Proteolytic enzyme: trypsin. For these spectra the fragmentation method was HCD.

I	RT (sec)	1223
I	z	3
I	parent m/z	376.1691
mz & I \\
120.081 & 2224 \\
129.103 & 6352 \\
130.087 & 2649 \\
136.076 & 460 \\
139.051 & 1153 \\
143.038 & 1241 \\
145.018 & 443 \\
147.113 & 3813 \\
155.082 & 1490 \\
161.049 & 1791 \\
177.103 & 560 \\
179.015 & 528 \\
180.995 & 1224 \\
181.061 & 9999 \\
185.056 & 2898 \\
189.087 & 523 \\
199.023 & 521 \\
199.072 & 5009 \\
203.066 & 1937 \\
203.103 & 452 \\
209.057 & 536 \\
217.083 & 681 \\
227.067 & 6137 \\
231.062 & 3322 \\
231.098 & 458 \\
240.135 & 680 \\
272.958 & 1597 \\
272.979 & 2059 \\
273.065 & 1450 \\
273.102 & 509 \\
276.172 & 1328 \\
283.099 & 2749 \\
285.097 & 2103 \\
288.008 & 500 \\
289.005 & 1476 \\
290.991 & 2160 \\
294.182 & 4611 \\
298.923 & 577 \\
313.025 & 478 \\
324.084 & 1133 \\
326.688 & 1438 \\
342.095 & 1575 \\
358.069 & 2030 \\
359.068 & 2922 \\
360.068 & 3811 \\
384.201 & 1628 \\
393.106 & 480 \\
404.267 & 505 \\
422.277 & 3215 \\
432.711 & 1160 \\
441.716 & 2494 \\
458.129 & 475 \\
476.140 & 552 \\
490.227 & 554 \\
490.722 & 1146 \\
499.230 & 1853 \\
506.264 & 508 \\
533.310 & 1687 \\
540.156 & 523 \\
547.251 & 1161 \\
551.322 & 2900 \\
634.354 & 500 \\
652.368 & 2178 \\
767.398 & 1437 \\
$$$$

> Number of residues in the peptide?
The peptide is 9 residues long.

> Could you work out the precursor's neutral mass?
In daltons, 1125.485, from (m/z − 1.00728) × 3.

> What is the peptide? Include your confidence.
EDDDTEKFK (99%)

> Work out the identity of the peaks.
129.103: y1-H2O; 227.067: b2-H2O; 294.182: y2; 147.113: y1; 422.277: y3; 551.322: y4; 130.087: y1-NH3; 441.716: y7^2; 120.081: F immonium; 652.368: y5; 499.230: y8^2; 533.310: y4-H2O; 384.201: y6^2; 342.095: b3-H2O; 326.688: y5^2; 767.398: y6; 276.172: y2-H2O; 432.711: y7-H2O^2; 490.722: y8-NH3^2; 217.083: a2; 490.227: y8-H2O^2; 506.264: int. TEKF; 404.267: y3-H2O; 634.354: y5-H2O